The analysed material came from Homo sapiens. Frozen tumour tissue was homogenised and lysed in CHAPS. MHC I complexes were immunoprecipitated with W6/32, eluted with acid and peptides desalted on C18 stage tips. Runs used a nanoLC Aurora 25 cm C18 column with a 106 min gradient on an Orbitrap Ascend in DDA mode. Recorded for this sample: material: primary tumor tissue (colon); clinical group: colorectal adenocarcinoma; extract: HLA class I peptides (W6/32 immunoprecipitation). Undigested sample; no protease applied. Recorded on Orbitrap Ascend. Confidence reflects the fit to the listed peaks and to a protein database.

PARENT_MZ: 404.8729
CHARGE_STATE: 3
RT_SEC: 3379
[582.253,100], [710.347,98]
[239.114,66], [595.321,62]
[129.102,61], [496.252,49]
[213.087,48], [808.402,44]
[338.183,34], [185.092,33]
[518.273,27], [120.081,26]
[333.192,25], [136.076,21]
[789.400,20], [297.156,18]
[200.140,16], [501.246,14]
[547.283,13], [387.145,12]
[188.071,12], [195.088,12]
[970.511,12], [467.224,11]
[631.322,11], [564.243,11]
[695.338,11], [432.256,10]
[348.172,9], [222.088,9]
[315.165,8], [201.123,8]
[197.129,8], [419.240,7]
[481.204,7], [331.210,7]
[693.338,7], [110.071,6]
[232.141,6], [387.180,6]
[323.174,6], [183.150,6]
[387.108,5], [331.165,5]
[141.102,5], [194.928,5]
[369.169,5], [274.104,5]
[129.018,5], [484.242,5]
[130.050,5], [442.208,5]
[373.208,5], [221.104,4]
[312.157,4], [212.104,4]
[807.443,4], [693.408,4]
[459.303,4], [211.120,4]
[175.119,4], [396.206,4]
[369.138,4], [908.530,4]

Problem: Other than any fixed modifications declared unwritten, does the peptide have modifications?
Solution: None.

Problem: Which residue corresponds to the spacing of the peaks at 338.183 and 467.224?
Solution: Observed difference: 129.041. Matching residue: glutamate (E). Residue mass: 129.043.

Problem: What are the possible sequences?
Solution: THVEDLNAKW, probability 0.99

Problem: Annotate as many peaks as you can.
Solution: 110.071 = Imm-H, 211.120 = a2, 221.104 = b2-H2O, 239.114 = b2, 333.192 = y2, 338.183 = b3, 348.172 = b6++, 467.224 = b4, 481.204 = HVED internal, 501.246 = y4-NH3, 518.273 = y4, 564.243 = b5-H2O, 582.253 = b5, 695.338 = b6

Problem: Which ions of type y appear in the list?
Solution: y2 and y4.

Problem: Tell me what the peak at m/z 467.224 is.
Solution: m/z 467.224 represents b4, namely the first 4 residues (THVE), charge 1+.

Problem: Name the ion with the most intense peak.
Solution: m/z 582.253, ion b5, the first 5 residues (THVED), charge 1+.

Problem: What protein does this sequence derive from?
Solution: TNFAIP3-interacting protein 2 (TNIP2, Q8NFZ5), residues 218 to 227.